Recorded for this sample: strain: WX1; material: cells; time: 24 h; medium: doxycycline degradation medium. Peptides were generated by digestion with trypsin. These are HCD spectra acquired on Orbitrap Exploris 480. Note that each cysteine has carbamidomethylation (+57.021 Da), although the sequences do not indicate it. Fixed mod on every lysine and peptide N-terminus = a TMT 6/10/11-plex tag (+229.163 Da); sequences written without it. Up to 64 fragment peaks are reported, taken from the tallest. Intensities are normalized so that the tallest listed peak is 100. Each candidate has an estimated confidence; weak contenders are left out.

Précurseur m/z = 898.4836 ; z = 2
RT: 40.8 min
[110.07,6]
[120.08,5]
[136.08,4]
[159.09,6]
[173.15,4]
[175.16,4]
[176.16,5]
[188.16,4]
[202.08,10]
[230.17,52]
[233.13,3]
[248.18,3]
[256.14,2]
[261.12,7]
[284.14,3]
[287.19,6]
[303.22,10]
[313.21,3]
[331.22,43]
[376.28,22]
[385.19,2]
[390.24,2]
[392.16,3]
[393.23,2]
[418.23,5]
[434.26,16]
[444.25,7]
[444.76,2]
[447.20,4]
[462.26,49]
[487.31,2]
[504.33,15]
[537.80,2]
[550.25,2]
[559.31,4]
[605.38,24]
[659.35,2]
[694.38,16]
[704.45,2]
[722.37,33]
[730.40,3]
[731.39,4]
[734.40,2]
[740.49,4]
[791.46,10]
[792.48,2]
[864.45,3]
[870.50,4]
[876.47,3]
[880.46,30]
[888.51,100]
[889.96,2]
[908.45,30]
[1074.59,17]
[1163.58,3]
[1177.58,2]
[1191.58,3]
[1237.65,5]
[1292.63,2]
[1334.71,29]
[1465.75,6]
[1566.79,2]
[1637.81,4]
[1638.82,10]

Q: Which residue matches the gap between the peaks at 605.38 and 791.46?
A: The residue mass of tryptophan (W) is 186.08, which matches the gap of 186.08.

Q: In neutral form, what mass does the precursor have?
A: 1794.953 Da [(m/z − 1.00728) × 2].

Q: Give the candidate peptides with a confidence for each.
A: TMPYWPWTQK
Reliability: 0.99

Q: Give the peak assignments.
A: y5 888.51, tag ion 230.17, b2 462.26, b1 331.22, b4 722.37, a5 880.46, b5 908.45, y8 1334.71, y3 605.38, y1 376.28, y6 1074.59, a4 694.38, a2 434.26, y2 504.33, y4 791.46, a1 303.22, int PY 261.12, b2-H2O 444.25, immonium W 159.09, y9 1465.75, y7 1237.65, int PYW 447.20, immonium Y 136.08, b3 559.31, y5-H2O 870.50, int WP 284.14, b7 1191.58, int PY-CO 233.13, a7 1163.58, int MPY 392.16, y6²⁺ 537.80, b8 1292.63, int WP-CO 256.14, y5²⁺ 444.76, y2-NH3 487.31, y8-NH3²⁺ 659.35, int PWT 385.19